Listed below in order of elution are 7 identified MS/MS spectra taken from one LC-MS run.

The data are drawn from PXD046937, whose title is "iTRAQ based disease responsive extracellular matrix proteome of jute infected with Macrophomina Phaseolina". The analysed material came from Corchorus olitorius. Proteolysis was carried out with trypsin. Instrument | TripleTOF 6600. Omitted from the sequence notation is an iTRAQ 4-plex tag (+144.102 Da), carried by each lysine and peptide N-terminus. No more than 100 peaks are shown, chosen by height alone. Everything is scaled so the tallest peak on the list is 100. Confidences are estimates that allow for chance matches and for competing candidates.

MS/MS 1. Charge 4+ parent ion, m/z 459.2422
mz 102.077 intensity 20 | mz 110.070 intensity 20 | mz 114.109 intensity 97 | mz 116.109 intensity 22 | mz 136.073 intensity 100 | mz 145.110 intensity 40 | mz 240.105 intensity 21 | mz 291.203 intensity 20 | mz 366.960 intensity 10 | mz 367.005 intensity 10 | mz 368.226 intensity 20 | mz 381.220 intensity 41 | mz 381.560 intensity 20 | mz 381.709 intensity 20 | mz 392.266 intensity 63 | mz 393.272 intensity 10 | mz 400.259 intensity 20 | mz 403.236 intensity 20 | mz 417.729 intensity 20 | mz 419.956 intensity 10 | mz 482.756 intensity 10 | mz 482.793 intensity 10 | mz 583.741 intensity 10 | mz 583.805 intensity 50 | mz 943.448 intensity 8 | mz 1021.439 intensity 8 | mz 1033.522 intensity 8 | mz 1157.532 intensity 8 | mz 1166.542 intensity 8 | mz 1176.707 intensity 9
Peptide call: SKEEAMSDYITK (high)
Mass error: -8.6 ppm
Cleavages seen: 4 of 11
Matched peaks: 114.109 -> tag reporter, 116.109 -> tag reporter, 136.073 -> Imm-Y, 145.110 -> intact tag, 381.709 -> b4^2+, 392.266 -> y2, 393.272 -> y2 13C, 482.756 -> b6^2+, 583.805 -> b8^2+, 1033.522 -> b7-18, 1166.542 -> b8

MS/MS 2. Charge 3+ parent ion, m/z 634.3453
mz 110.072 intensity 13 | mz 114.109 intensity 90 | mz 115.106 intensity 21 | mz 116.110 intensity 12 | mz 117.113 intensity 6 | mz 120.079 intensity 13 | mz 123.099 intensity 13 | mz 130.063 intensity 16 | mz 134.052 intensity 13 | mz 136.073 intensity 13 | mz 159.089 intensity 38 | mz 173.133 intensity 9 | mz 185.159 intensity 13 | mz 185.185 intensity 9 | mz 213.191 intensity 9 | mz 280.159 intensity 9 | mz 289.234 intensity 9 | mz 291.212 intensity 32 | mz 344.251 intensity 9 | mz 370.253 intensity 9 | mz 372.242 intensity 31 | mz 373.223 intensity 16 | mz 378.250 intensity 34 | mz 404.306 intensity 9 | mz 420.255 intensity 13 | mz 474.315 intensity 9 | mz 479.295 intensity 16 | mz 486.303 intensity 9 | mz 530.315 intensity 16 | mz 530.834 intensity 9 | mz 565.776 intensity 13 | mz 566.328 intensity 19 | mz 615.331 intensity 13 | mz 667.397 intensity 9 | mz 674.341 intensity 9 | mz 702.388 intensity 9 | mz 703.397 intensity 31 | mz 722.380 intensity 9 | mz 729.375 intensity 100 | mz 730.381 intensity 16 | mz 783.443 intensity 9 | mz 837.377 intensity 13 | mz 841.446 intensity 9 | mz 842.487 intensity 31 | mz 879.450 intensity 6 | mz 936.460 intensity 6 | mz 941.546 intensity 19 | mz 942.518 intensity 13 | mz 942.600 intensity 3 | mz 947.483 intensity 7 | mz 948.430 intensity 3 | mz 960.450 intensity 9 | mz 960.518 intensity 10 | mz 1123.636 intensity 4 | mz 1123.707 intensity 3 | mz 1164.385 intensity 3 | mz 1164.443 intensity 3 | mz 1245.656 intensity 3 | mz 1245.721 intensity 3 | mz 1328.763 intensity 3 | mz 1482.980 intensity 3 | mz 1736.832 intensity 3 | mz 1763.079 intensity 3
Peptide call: GAVWGNIVWAHSTSK (very high)
Mass error: -3.1 ppm
Cleavages seen: 10 of 14
Matched peaks: 110.072 -> Imm-H, 114.109 -> tag reporter, 115.106 -> tag reporter, 116.110 -> tag reporter, 117.113 -> tag reporter, 159.089 -> Imm-W, 291.212 -> y1, 344.251 -> a3, 372.242 -> b3, 378.250 -> y2, 479.295 -> y3, 566.328 -> y4, 615.331 -> b5, 703.397 -> y5, 729.375 -> b6, 730.381 -> b6 13C, 841.446 -> y14-18^2+, 842.487 -> b7, 941.546 -> b8, 942.518 -> y7-18, 960.518 -> y7

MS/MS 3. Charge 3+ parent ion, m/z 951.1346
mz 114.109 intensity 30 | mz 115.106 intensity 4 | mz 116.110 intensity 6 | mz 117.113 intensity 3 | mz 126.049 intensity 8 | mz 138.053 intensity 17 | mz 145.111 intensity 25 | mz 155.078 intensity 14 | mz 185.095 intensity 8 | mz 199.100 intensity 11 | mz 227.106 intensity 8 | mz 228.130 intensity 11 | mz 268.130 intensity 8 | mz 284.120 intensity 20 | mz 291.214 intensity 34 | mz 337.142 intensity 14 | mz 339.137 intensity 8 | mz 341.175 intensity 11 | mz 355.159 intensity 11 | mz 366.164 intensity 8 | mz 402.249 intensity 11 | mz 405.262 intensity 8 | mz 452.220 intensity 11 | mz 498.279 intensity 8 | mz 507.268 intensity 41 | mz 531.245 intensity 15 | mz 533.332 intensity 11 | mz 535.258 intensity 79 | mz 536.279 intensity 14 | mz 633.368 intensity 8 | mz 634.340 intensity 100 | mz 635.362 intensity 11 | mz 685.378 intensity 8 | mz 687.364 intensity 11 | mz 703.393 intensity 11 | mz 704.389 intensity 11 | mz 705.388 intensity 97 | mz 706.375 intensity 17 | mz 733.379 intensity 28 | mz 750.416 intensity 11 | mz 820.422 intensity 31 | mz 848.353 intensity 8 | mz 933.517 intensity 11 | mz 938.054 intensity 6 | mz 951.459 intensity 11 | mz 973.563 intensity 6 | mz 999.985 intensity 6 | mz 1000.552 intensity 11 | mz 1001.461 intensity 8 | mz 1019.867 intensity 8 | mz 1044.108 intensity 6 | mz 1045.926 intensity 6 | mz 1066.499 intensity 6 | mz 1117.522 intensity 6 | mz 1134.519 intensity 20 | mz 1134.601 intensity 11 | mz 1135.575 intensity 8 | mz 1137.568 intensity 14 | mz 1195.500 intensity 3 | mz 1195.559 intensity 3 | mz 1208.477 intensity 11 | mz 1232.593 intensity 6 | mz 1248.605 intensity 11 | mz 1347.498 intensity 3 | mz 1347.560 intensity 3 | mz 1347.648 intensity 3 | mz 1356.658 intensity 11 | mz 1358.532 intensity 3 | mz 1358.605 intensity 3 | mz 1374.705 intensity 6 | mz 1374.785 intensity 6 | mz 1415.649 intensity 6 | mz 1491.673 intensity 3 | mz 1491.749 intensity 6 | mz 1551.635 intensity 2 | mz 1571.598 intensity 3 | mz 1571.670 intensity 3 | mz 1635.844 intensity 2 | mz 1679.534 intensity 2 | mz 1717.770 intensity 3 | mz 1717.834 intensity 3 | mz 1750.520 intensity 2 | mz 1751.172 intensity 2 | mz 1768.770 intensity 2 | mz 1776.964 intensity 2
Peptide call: ADGFVVQTGDPEGPAEGFIDPSTEK (high)
Mass error: +0.6 ppm
Cleavages seen: 11 of 24
Matched peaks: 114.109 -> tag reporter, 115.106 -> tag reporter, 116.110 -> tag reporter, 117.113 -> tag reporter, 145.111 -> intact tag, 155.078 -> internal GP, 185.095 -> internal PS, 227.106 -> internal PE, 228.130 -> internal VQ, 284.120 -> internal PEG, 291.214 -> y1, 355.159 -> internal EGPA, 402.249 -> y2-18, 507.268 -> a4, 535.258 -> b4, 634.340 -> b5, 687.364 -> y5-18, 705.388 -> y5, 733.379 -> b6, 820.422 -> y6, 933.517 -> y7, 1117.522 -> b10-17, 1134.519 -> b10, 1137.568 -> y9, 1232.593 -> y22^2+, 1248.605 -> y10-18, 1491.749 -> y13, 1717.834 -> y15

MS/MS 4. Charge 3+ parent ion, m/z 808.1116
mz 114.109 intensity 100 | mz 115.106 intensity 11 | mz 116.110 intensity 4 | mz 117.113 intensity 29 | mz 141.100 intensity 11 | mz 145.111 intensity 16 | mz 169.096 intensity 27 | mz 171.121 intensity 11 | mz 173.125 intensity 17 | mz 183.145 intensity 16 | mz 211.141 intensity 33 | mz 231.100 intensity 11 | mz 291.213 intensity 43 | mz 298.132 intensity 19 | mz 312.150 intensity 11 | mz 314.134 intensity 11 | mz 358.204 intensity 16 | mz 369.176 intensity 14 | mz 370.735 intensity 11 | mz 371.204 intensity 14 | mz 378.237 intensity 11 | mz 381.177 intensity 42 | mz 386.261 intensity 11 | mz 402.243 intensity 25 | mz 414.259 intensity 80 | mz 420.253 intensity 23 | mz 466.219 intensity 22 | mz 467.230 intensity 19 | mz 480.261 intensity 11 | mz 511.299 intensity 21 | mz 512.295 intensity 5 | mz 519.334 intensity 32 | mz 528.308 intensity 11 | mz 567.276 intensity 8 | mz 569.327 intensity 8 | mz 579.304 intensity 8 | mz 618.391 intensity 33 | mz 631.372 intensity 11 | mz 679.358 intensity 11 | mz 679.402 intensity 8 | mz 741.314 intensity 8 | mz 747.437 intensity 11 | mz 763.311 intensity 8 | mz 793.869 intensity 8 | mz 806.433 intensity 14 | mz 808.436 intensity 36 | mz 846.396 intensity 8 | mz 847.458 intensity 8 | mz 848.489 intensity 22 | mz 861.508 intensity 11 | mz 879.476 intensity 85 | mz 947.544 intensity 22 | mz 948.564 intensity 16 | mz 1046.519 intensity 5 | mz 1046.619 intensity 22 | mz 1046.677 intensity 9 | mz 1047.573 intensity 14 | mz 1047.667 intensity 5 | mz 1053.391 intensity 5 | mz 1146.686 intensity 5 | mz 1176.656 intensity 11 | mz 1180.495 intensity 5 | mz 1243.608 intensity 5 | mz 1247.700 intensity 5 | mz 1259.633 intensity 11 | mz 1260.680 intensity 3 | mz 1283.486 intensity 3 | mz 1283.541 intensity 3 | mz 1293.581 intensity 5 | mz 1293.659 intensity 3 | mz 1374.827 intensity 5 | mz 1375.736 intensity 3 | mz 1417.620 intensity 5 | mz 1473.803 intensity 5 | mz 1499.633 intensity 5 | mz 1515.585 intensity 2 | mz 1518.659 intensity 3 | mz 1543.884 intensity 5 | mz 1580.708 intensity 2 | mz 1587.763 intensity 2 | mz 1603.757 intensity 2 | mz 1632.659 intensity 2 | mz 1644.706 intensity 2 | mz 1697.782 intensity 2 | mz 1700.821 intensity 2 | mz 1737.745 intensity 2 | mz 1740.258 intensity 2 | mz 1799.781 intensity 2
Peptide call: TPAPPAEAPAETVVVTEVVEK (very high)
Mass error: -4.8 ppm
Cleavages seen: 13 of 20
Matched peaks: 114.109 -> tag reporter, 115.106 -> tag reporter, 116.110 -> tag reporter, 117.113 -> tag reporter, 141.100 -> internal PA-28, 145.111 -> intact tag, 169.096 -> internal PA, 231.100 -> internal ET, 291.213 -> y1, 369.176 -> internal PAEA, 386.261 -> a3, 402.243 -> y2-18, 414.259 -> b3, 420.253 -> y2, 511.299 -> b4, 512.295 -> b4 13C, 519.334 -> y3, 618.391 -> y4, 679.402 -> b6, 747.437 -> y5, 848.489 -> y6, 879.476 -> b8, 947.544 -> y7, 1046.619 -> y8, 1047.573 -> b10, 1259.633 -> b12-18, 1375.736 -> y11, 1543.884 -> y13

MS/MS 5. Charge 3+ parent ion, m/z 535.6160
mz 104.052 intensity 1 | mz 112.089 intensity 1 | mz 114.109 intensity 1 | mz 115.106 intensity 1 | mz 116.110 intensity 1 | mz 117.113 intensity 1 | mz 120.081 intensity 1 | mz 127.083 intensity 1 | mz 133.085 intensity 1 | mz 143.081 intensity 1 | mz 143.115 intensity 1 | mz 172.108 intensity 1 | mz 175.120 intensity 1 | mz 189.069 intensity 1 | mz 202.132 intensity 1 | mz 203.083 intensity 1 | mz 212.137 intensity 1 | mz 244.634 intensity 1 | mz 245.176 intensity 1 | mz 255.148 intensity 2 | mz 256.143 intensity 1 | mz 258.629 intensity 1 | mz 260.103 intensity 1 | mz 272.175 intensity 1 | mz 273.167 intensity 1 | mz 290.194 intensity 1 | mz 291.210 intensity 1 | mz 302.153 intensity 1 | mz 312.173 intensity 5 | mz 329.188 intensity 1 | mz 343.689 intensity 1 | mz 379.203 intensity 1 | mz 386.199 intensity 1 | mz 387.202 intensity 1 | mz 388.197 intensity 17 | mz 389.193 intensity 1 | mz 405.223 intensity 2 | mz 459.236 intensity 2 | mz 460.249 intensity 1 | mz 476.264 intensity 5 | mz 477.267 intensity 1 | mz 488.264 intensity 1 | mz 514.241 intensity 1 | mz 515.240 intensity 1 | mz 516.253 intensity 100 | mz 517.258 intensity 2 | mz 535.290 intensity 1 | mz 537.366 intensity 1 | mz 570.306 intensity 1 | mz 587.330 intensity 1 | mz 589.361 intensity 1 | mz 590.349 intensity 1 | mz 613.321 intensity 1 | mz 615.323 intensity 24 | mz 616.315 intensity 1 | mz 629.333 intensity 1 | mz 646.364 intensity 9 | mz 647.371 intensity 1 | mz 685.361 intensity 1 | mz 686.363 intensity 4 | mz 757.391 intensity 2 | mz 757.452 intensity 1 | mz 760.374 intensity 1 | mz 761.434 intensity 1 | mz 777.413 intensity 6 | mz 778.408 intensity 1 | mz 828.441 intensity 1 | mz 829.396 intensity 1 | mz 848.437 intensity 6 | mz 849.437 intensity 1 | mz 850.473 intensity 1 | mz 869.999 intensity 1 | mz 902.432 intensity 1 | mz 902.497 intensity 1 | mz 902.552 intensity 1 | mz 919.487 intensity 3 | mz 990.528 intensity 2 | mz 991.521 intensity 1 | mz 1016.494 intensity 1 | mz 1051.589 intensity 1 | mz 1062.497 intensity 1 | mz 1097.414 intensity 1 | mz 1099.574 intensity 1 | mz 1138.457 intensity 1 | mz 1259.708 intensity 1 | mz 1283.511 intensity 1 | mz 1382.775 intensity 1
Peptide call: GADQVAAAMGIFGPR (very high)
Mass error: -0.0 ppm
Cleavages seen: 14 of 14
Matched peaks: 104.052 -> Imm-M, 112.089 -> Imm-R-17, 114.109 -> tag reporter, 115.106 -> tag reporter, 116.110 -> tag reporter, 117.113 -> tag reporter, 120.081 -> Imm-F, 143.081 -> internal AA, 175.120 -> y1, 189.069 -> internal MG, 202.132 -> b1, 203.083 -> internal AM, 245.176 -> a2, 255.148 -> y2-17, 260.103 -> internal AMG, 272.175 -> y2, 273.167 -> b2, 302.153 -> internal MGI, 312.173 -> y3-17, 329.188 -> y3, 388.197 -> b3, 459.236 -> y4-17, 460.249 -> y9^2+, 476.264 -> y4, 477.267 -> y4 13C, 488.264 -> a4, 516.253 -> b4, 517.258 -> b4 13C, 587.330 -> a5, 589.361 -> y5, 615.323 -> b5, 629.333 -> y6-17, 646.364 -> y6, 647.371 -> y6 13C, 686.363 -> b6, 757.391 -> b7, 760.374 -> y7-17, 777.413 -> y7, 778.408 -> y7 13C, 828.441 -> b8, 848.437 -> y8, 849.437 -> y8 13C, 919.487 -> y9, 990.528 -> y10, 991.521 -> y10 13C, 1016.494 -> b10

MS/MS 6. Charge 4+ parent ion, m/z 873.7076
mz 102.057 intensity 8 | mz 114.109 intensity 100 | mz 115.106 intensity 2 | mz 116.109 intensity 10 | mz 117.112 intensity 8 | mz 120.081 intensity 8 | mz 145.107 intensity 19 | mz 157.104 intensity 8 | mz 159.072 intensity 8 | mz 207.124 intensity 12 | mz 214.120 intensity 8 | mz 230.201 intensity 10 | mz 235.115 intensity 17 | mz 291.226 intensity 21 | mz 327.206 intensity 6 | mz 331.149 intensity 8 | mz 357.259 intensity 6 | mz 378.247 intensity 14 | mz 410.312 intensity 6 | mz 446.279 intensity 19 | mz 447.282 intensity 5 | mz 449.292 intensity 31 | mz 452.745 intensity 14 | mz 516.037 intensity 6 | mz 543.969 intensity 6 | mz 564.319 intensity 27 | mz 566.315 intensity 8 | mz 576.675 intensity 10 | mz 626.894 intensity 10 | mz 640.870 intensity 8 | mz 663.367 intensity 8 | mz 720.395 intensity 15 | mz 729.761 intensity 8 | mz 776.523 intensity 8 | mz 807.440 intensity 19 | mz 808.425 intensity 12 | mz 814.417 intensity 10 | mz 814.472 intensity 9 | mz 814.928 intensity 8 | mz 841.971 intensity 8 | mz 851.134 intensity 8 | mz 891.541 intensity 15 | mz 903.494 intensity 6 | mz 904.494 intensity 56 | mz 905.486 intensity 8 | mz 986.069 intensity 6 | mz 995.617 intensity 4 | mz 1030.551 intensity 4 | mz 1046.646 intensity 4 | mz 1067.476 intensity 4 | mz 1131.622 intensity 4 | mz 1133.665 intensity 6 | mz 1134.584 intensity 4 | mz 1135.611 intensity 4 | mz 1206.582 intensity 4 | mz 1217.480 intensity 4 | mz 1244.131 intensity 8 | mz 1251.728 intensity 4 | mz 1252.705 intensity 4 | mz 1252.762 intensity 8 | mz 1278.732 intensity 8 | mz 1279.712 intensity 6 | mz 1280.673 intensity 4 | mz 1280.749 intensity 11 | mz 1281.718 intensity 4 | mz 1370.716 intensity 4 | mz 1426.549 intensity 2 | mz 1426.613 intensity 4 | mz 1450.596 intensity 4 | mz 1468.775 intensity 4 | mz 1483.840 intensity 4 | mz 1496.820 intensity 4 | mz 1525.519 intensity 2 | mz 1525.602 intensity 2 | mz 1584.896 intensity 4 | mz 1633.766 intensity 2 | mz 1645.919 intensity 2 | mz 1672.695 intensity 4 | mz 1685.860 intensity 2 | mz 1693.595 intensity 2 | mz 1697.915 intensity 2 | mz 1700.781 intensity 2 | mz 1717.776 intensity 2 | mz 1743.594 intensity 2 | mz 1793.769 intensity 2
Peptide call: IVFKNNAGFPHNVIFDEDEIPSGVDASK (high)
Mass error: -2.4 ppm
Cleavages seen: 12 of 27
Matched peaks: 102.057 -> Imm-E, 114.109 -> tag reporter, 115.106 -> tag reporter, 116.109 -> tag reporter, 117.112 -> tag reporter, 120.081 -> Imm-F, 145.107 -> intact tag, 230.201 -> a1, 291.226 -> y1, 327.206 -> internal NVI, 357.259 -> b2, 378.247 -> y2, 449.292 -> y3, 452.745 -> y8^2+, 564.319 -> y4, 663.367 -> y5, 720.395 -> y6, 776.523 -> b4, 807.440 -> y7, 814.472 -> b12^2+, 904.494 -> y8, 905.486 -> y8 13C, 1251.728 -> a9, 1279.712 -> b9, 1496.820 -> b11-17

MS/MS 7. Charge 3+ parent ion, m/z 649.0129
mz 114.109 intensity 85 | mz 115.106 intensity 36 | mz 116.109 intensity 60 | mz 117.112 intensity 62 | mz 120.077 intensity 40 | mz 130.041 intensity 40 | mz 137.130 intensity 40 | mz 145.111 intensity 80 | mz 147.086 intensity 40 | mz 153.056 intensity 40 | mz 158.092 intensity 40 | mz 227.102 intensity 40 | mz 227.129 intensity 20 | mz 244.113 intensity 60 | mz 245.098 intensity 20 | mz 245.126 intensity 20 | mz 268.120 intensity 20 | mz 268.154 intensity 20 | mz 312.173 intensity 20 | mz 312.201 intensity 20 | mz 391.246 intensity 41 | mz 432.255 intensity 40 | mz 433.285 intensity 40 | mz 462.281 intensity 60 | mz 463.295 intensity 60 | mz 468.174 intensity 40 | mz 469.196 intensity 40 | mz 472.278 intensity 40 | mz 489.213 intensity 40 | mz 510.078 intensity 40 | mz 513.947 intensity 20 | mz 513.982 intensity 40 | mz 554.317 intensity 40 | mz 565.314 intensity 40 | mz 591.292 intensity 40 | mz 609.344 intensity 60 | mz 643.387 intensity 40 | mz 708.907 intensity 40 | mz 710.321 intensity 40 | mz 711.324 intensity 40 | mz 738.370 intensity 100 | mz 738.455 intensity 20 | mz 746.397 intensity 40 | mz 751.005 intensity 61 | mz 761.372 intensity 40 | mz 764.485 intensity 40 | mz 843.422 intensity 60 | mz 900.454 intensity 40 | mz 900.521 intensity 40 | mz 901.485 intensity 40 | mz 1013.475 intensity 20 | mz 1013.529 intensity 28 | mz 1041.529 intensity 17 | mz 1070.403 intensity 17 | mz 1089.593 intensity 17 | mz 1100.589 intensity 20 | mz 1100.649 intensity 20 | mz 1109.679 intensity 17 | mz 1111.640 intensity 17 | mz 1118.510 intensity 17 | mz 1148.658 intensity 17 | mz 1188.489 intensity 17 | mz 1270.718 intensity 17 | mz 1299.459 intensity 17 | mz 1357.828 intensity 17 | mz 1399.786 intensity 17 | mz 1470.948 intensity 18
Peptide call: FVAFEPPLGPWQSAVR (high)
Mass error: -10.8 ppm
Cleavages seen: 9 of 15
Matched peaks: 114.109 -> tag reporter, 115.106 -> tag reporter, 116.109 -> tag reporter, 117.112 -> tag reporter, 120.077 -> Imm-F, 145.111 -> intact tag, 158.092 -> y1-17, 391.246 -> b2, 432.255 -> y4, 462.281 -> b3, 609.344 -> b4, 738.370 -> b5, 746.397 -> y6, 843.422 -> y7, 900.454 -> y8, 1013.529 -> y9